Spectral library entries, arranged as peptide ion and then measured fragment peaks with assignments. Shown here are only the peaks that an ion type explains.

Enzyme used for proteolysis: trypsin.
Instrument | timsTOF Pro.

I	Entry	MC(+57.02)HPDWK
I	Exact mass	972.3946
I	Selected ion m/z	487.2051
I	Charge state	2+
m/z	Relative intensity	label
316.165	15	y2-NH3
333.187	97	y2
350.144	15	internal-HPD
395.149	17	internal-C(+57.02)HP
429.135	19	b3
448.219	12	y3
508.182	13	b4-H2O
545.274	100	y4
641.215	12	b5
664.327	24	y5-H2O
682.331	33	y5
825.326	10	y6-NH3
842.359	32	y6
How sure: 98%

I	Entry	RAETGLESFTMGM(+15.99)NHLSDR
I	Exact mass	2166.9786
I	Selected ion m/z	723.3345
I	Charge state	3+
m/z	Relative intensity	label
377.177	4	y3
490.259	6	y4
515.254	3	b5
546.770	2	b10++
632.291	2	b12-NH3++
729.385	3	a7
741.362	5	y6
757.381	13	b7
816.416	1	a8
824.394	1	y7-CH4SO
826.402	7	b8-H2O
844.414	14	b8
881.421	8	y8-CH4SO
888.396	3	y7
945.420	10	y8
963.492	2	a9
991.483	9	b9
1012.459	4	y9-CH4SO
1074.519	7	b10-H2O
1076.458	8	y9
1092.528	6	b10
1113.506	7	y10-CH4SO
1160.484	2	y10-NH3
1177.507	6	y10
1324.571	1	y11
1347.609	1	y12-CH4SO
1411.608	3	y12
1678.729	2	b15
1791.815	2	b16
1993.871	3	b18
2167.980	100	parent
How sure: 99%

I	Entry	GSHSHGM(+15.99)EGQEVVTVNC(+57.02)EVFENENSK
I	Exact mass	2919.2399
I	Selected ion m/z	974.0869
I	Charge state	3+
m/z	Relative intensity	label
512.698	2	b10++
591.273	3	y5
628.271	2	y10++
685.282	2	y11++
720.314	4	y6
734.815	1	y12++
776.336	4	b15++
833.363	5	b16++
867.383	7	y7
1095.493	1	y9
1153.429	10	b11
1224.502	3	a12
1252.496	17	b12
1255.535	2	y10
1334.554	2	b13-NH3
1351.570	20	b13
1369.552	10	y11
1434.606	13	b14-H2O
1452.610	19	b14
1533.672	20	b15-H2O
1551.690	13	b15
1569.672	6	y13
1954.798	3	b18
2053.860	12	b19
2200.930	7	b20
2329.954	3	b21
2573.060	2	b23
2920.230	100	parent
How sure: 99%